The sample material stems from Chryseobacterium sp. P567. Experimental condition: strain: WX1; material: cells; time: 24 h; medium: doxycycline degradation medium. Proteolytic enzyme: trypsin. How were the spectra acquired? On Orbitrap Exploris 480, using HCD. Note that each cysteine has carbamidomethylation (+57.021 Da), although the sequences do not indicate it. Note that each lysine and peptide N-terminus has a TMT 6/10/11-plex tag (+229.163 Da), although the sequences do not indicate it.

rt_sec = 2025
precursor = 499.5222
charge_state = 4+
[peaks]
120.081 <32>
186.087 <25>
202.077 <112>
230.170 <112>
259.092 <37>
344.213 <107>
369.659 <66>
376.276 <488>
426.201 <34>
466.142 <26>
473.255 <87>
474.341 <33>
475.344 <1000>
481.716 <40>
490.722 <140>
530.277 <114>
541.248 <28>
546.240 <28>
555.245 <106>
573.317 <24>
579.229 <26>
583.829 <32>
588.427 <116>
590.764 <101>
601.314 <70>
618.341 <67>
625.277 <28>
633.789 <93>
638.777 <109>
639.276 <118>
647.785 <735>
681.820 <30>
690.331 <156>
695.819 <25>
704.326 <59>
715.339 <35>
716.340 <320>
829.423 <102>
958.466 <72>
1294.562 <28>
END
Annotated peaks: AN internal (186.087), cleaved tag (230.170), b1 (344.213), y1 (376.276), b2 (473.255), y2 (475.344), b3 (530.277), a4 (573.317), y8^2+ (583.829), y3 (588.427), b4 (601.314), b5 (716.340), b6 (829.423), b7 (958.466), b10 (1294.562)
Candidates, best first:
  NEGADIEEANLIVK, carrying a sodium ion in place of a proton (+21.982 Da) at an undetermined site [very likely]
Observed mass: 1994.060 Da